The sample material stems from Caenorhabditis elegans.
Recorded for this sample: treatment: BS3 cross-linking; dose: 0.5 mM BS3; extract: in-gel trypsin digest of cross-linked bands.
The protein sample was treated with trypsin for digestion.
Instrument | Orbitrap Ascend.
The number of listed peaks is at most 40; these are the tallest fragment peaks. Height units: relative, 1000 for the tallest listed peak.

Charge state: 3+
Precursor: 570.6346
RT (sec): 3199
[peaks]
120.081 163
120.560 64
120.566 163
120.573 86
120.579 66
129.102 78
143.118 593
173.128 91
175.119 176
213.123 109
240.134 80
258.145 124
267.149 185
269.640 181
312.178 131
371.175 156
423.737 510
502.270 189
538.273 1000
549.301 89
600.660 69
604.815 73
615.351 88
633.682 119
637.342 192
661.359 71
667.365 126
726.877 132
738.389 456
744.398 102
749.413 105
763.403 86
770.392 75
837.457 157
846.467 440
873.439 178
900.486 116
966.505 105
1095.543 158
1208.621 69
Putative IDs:
1. (cam)-LSMIIEEVTVPEHR | 90%
Modifications: carbamidomethylation on the N-terminus | Formula: C74H124N20O24S | Intensity explained: 63% | Cleavages seen: 12 of 13 | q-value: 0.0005 | Organism: Caenorhabditis elegans | Order not fixed by the main ion series: P11-E12
Explained peaks: 175.119 -> y1 | 312.178 -> y2 | 538.273 -> y4 | 269.640 -> y4^2 | 637.342 -> y5 | 738.389 -> y6 | 837.457 -> y7 | 966.505 -> y8 | 1095.543 -> y9 | 1208.621 -> y10 | 604.815 -> y10^2 | 661.359 -> y11^2 | 726.877 -> y12^2 | 770.392 -> y13^2 | 258.145 -> b2 | 502.270 -> b4 | 615.351 -> b5 | 744.398 -> b6 | 873.439 -> b7 | 240.134 -> b2-H2O | 371.175 -> b3-H2O | 143.118 -> a1